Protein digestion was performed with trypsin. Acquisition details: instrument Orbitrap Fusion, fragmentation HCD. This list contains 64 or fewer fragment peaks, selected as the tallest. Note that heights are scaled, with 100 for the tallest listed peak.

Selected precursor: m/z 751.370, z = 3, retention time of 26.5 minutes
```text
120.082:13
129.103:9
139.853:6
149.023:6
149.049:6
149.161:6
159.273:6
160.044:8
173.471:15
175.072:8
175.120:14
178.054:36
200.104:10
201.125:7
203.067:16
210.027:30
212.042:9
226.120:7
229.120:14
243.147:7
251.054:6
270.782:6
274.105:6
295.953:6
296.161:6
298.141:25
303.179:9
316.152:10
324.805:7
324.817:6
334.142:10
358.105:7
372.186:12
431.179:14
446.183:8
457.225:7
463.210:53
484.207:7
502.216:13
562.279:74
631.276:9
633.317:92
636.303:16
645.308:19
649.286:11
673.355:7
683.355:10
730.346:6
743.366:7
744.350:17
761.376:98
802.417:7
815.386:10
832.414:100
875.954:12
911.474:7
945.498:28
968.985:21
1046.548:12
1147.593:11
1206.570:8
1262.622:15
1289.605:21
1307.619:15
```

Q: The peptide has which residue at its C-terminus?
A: Arginine (R)

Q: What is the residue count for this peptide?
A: Number of residues: 20.

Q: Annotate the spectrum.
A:
y7 832.414
y6 761.376
y5 633.317
y4 562.279
y3 463.210
y8 945.498
b3-H2O 298.141
b12-H2O 1289.605
y17++ 968.985
b12-H2O++ 645.308
y6-NH3 744.350
b2 203.067
b12 1307.619
y11 1262.622
b4 431.179
y1 175.120
internal ID 229.120
immonium F 120.082
b5 502.216
y15++ 875.954
y9 1046.548
b6 649.286
y10 1147.593
b3 316.152
internal AQ 200.104
y7-NH3 815.386
internal DAF 334.142
b6-H2O 631.276
y2 303.179
y3-NH3 446.183
a2 175.072
b11 1206.570
internal NK 243.147
b5-H2O 484.207
internal SI 201.125
y14++ 802.417
y16++ 911.474
b7-H2O 730.346

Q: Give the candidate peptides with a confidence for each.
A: DSIDAFVNKDTTLAQAVC[Carbamidomethyl]QR, firm

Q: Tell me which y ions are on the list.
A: y1, y2, y3, y4, y5, y6, y7, y8, y9, y10, y11, y14, y15, y16 and y17.

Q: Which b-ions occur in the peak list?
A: b2, b3, b4, b5, b6, b11 and b12.